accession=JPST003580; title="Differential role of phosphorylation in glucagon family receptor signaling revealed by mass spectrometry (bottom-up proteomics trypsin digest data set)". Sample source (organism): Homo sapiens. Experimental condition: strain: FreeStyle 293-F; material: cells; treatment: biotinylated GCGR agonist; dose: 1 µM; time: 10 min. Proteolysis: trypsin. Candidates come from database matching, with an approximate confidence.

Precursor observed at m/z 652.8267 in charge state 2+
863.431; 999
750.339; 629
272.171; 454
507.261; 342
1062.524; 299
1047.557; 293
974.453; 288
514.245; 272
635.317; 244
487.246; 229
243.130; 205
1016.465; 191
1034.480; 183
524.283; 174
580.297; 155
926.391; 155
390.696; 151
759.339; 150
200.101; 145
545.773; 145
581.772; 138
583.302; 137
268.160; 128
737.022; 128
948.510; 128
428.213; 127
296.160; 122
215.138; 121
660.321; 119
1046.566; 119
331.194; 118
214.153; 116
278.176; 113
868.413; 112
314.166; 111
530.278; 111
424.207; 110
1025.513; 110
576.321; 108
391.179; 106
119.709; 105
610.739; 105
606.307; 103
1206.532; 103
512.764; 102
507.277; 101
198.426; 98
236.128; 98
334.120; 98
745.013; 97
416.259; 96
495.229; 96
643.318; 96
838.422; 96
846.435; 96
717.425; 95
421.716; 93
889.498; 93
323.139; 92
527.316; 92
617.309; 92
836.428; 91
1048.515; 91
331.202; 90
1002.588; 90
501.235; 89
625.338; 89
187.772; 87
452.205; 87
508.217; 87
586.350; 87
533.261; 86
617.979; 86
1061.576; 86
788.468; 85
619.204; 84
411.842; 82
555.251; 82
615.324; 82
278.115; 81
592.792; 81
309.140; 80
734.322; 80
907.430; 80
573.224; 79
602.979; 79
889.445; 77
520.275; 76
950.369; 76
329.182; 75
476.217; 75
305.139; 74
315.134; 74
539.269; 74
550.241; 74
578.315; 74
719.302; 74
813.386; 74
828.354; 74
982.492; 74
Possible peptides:
1. ELAQLDQSIC[Carbamidomethyl]K [0.99]
Formula: C54H93N15O20S
Matched intensity: 30%
Bond coverage: 6 of 10
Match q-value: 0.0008
Stretches of unproven order: E1-L2, S8-K11
Peaks accounted for:
mz,ion
215.138,a2
243.130,b2
296.160,b3-H2O
314.166,b3
329.182,QSI internal
428.213,AQLD internal
487.246,y8-H2O^2
507.261,y4
617.309,y5-H2O
635.317,y5
750.339,y6
863.431,y7
868.413,b8-NH3
974.453,y8-NH3
1062.524,y9